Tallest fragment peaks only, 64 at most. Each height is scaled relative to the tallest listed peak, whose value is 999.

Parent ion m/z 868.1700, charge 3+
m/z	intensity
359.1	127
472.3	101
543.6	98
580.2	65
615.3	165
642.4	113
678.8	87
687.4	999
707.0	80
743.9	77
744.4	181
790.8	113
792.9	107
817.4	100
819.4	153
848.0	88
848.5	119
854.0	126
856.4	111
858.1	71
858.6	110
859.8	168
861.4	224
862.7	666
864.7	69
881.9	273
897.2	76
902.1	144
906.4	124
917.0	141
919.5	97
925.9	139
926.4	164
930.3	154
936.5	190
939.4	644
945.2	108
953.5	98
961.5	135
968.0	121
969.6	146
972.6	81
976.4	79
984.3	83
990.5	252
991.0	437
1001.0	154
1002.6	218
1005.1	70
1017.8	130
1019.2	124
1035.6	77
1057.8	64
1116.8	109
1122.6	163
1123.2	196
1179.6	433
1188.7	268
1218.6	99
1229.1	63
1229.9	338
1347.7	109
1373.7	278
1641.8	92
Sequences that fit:
#1 IIAAKPDFIFLPNNYNEVALIVK, 0.99
Mods: none
Molecular formula: C125H196N28O32
Calculated mass: 2601.4570 Da
Precursor mass error: +12.0 ppm
Intensity explained: 34%
Backbone bonds with an ion: 12 of 22
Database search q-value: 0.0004
Source protein: Extracellular ligand-binding receptor (dsmv_2815, S7UY30)
Organism: Desulfococcus multivorans
Order not fixed by the main ion series: A3-P6, D7-F8, P12-Y15, N16-E17, I21-V22
Fragment assignments: y3+ at 359.1; y4+ at 472.3; y5+ at 543.6; y6+ at 642.4; y12+ at 1373.7; y12++ at 687.4; y13++ at 744.4; y14++ at 817.4; y17++ at 1005.1; y21++ at 1188.7; y21+++ at 792.9; b8+ at 856.4; b9+ at 969.6; b10+ at 1116.8; b11+ at 1229.9; b11++ at 615.3; b15++ at 859.8; b20++ at 1122.6; b22++ at 1229.1

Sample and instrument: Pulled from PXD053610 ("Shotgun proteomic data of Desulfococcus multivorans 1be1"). The origin of the sample is Desulfococcus multivorans DSM 2059. Proteogenomic study of how Desulfobacteraceae sulfate-reducing bacteria achieve nutritional versatility. Desulfococcus multivorans 1be1 was grown on many single substrates (17 conditions), and whole-cell soluble proteomes from three biological replicates per substrate were profiled by shotgun LC-MS/MS to find substrate-specific and constitutive proteins. Cell pellets lysed in urea/thiourea buffer, reduced (DTT), alkylated (iodoacetamide), trypsin in-solution digest; nanoLC trap-column with 25 cm C18, 240-min gradient; captive spray ESI, amaZon speed ETD ion trap, positive mode, top-20 MS/MS. Proteins were digested with trypsin. The spectra were recorded on Bruker Daltonics amaZon series. Fragments were measured at unit resolution, so match them within 0.5 m/z.